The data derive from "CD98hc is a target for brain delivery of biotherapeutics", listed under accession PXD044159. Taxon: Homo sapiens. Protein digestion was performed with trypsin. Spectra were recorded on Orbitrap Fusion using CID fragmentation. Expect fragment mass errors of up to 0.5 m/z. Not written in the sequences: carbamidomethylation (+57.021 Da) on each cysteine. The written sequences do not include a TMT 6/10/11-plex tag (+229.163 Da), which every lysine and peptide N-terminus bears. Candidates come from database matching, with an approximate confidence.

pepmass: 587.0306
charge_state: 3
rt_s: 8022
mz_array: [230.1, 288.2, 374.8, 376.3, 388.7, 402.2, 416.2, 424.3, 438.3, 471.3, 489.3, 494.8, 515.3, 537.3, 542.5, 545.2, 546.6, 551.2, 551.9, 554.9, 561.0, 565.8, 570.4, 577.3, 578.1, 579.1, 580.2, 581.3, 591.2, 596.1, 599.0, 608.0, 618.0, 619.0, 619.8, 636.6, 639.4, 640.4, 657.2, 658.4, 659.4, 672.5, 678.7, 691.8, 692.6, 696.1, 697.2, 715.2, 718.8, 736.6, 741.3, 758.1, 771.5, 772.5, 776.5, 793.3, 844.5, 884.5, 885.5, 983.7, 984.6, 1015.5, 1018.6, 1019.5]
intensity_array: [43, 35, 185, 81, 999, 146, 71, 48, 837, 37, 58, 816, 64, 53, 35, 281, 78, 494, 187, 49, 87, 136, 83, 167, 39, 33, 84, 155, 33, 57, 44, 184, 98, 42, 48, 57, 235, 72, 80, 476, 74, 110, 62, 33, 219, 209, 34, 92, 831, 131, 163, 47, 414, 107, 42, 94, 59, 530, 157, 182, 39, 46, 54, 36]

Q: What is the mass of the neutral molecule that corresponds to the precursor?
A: The m/z less the proton mass (1.00728), all multiplied by 3, is 1758.070 Da.

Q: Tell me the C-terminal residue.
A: The residue is arginine (R).

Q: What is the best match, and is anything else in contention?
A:
#1 ALGPAHVLLLEQLR (confidence 99%)

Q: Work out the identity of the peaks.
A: 288.2 y2, 388.7 b6^2+, 416.2 y3, 438.3 b7^2+, 471.3 b3, 494.8 b8^2+, 545.2 y4, 551.2 b9^2+, 561.0 y9^2+, 581.3 prec-18^3+, 608.0 b10^2+, 639.4 b5, 658.4 y5, 659.4 y5 iso1, 672.5 b11^2+, 736.6 b12^2+, 771.5 y6, 772.5 y6 iso1, 776.5 b6, 793.3 b13^2+, 884.5 y7, 885.5 y7 iso1, 983.7 y8, 984.6 y8 iso1